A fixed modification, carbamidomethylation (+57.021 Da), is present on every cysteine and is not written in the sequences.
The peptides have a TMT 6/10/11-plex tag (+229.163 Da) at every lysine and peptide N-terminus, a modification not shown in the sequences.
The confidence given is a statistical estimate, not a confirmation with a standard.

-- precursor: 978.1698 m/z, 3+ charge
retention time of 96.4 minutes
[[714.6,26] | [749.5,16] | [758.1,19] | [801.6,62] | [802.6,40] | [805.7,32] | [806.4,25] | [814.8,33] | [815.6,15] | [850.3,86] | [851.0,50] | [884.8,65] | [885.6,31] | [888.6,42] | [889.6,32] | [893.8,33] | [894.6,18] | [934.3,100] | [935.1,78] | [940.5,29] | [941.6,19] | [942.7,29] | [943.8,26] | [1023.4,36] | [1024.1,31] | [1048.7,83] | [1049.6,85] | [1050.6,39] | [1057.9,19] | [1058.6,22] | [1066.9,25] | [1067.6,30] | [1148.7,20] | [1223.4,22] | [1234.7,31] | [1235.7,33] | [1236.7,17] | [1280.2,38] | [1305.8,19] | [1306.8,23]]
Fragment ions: 850.3 b(14)++, 1048.7 y(7)+, 801.6 y(5)+, 888.6 y(6)+, 802.6 y(5)+ isotope, 1023.4 b(17)++, 814.8 b(13)++, 893.8 b(15)++, 1234.7 y(9)+, 940.5 b(6)+, 714.6 b(11)++, 1066.9 b(18)++, 1305.8 y(10)+, 941.6 b(6)+ isotope, 758.1 b(12)++
Peptide call: SVNHLCPTSSDSLASVCSPSQLK - 0.90
Chemical formula: C117[13C]8H208N32[15N]2O42S2
Calculated mass: 2931.4836 Da
Matched intensity: 39%
Backbone bonds with an ion: 9 of 22
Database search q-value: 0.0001
From protein: Zinc finger FYVE domain-containing protein 9 (ZFYVE9, O95405)
Species: Homo sapiens
Measured neutral mass: 2931.488 Da

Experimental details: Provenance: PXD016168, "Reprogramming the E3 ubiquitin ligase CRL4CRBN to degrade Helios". Source organism: Homo sapiens. Sample details: run type: fraction series; strain: Jurkat; material: cells; health: T-cell acute lymphoblastic leukemia cell line; time: 4 hours; tmt channels: vehicle (DMSO) x3, ALV1 1 µM, ALV2 1 µM; fraction: 17. Peptides were generated by digestion with trypsin. Tandem mass spectra were obtained on Orbitrap Fusion Lumos by means of CID fragmentation. Fragment masses are of low resolution, good to about 0.5 m/z.